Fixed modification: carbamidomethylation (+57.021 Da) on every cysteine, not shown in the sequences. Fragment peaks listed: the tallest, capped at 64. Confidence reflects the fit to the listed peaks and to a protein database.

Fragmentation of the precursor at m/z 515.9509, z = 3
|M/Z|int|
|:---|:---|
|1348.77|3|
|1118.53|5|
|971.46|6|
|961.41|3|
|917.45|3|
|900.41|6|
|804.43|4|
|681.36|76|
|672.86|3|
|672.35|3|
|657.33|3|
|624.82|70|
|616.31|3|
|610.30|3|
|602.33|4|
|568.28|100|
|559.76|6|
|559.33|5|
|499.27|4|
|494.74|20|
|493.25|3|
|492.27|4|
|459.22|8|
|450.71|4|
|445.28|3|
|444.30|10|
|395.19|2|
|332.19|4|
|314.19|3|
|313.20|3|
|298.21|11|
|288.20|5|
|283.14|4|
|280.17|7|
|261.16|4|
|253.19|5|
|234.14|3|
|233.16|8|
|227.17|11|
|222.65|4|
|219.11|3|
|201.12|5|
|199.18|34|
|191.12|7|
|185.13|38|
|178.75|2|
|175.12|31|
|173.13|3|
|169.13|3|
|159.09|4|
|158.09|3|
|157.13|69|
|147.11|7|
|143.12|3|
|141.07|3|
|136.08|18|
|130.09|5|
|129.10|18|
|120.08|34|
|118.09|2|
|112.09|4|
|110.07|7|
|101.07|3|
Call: AIIIFANEDDIRR
ID confidence: 0.99
Modified residues: none; Elemental formula: C68H112N20O21; Precursor error: -0.1 ppm; Bonds covered: 8 of 12; From protein: Metabotropic glutamate receptor 4 (Grm4, Q68EF4); Location: 280-292; Species: Mus musculus
Identified fragments:
- y1, 175.12
- y3, 444.30
- y3²⁺, 222.65
- y4, 559.33
- y4²⁺, 280.17
- y7²⁺, 459.22
- y8²⁺, 494.74
- y9²⁺, 568.28
- y10²⁺, 624.82
- y11²⁺, 681.36
- b2, 185.13
- b3, 298.21
- y1-NH3, 158.09
- y5-NH3, 657.33
- y7-NH3, 900.41
- y7-NH3²⁺, 450.71
- y8-NH3, 971.46
- y9-NH3, 1118.53
- y9-NH3²⁺, 559.76
- y10-NH3²⁺, 616.31
- y11-H2O²⁺, 672.35
- a2, 157.13
- int FA-CO, 191.12
- int II-CO, 199.18
- int FA, 219.11
- int II, 227.17
- int IF-CO, 233.16
- int IF, 261.16
- int IFA, 332.19
- Imm-R-NH3, 112.09
- Imm-F, 120.08
- y11-H2O²⁺+i, 672.86

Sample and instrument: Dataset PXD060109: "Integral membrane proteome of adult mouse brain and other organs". Sample source (organism): Mus musculus. Sample conditions: genotype: wild type; material: forebrain; extract: integral membrane fraction (carbonate-extracted); time: adult. The protease here was trypsin.